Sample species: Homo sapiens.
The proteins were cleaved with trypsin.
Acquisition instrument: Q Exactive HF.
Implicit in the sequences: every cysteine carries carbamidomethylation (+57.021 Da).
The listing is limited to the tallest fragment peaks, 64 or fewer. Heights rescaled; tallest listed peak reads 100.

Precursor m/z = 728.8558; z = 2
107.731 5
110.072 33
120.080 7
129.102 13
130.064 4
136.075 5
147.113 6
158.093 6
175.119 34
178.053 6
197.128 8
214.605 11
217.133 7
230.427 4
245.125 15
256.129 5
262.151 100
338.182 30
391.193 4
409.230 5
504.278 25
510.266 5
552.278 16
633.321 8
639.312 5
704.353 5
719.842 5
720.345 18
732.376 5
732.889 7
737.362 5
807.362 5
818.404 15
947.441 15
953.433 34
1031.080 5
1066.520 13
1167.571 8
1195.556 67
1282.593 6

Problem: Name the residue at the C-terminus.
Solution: Arginine (R)

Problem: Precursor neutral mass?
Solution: The m/z less the proton mass (1.00728), all multiplied by 2, is 1455.697 Da.

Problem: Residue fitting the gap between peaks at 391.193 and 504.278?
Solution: The distance between the peaks is 113.085, which fits the residue mass of leucine or isoleucine (L/I), 113.084.

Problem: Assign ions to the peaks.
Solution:
- 158.09: y1-17
- 175.12: y1
- 197.13: a2
- 245.13: y2-17
- 262.15: y2
- 391.19: y3
- 504.28: y4
- 510.27: b4
- 552.28: y9(2+)
- 633.32: y5
- 639.31: b5
- 704.35: y6
- 719.84: prec-18(2+)
- 720.35: prec-17(2+)
- 807.36: b7-17
- 818.40: y7
- 947.44: y8
- 953.43: b8
- 1066.52: b9
- 1167.57: a10
- 1195.56: b10
- 1282.59: b11

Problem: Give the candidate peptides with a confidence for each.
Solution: [-17.0265]-QLERENAELESR (prob. 99%)

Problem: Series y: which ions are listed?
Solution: y1, y2, y3, y4, y5, y6, y7, y8 and y9.

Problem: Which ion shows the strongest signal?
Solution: What appears at m/z 262.151 is y2, namely the last 2 residues (SR), charge 1+.

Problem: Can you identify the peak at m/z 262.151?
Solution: The identity of the m/z 262.151 peak is y2: the last 2 residues (SR), charge 1+.

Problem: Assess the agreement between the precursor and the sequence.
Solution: Theoretical m/z = 728.8550, thus error = +1.1 ppm.